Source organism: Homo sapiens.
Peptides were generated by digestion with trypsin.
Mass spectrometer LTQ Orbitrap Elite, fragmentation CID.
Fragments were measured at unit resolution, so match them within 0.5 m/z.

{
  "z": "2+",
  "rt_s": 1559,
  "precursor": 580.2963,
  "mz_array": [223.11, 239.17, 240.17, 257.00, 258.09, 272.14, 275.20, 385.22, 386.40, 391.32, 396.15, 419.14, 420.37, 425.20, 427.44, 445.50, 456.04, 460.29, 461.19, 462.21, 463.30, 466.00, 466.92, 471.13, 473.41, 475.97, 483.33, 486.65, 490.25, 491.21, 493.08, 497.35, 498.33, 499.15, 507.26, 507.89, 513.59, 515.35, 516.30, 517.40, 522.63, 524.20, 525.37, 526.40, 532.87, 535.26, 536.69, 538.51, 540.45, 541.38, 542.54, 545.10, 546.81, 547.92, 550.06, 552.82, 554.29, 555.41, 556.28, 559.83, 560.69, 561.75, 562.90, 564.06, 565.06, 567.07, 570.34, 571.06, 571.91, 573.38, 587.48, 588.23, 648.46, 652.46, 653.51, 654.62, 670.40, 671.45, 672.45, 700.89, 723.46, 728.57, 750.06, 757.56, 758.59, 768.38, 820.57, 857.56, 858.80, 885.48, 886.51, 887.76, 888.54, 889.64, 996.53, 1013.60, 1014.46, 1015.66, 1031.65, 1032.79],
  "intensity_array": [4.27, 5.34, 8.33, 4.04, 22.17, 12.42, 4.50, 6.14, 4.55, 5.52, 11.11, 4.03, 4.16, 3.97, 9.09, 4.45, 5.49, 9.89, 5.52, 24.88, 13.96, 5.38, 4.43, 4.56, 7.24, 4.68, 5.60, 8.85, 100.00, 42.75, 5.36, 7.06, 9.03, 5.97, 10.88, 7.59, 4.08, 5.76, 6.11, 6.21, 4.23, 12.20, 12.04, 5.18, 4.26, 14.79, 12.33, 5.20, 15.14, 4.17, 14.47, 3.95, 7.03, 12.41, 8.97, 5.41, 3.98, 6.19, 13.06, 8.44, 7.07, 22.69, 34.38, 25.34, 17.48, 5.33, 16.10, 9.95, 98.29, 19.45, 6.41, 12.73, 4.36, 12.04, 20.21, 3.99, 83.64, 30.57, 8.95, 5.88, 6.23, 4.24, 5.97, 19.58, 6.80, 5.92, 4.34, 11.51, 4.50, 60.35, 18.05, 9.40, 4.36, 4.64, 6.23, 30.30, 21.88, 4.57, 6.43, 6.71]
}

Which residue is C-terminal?
K, that is, lysine.

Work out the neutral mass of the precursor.
Neutral mass = 2 × (m/z − 1.00728) = 1158.578 Da.

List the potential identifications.
YHIQQSQQK [fairly high, 90%]

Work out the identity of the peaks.
490.25 → y4
670.40 → b5
885.48 → b7
491.21 → y4 iso1
671.45 → b5 iso1
1013.60 → b8
1014.46 → b8 iso1
653.51 → b5-NH3
757.56 → b6
886.51 → b7 iso1
542.54 → b4
524.20 → b4-H2O
652.46 → b5-H2O
396.15 → b3-H2O
473.41 → y4-NH3
758.59 → b6 iso1
275.20 → y2
654.62 → b5-NH3 iso1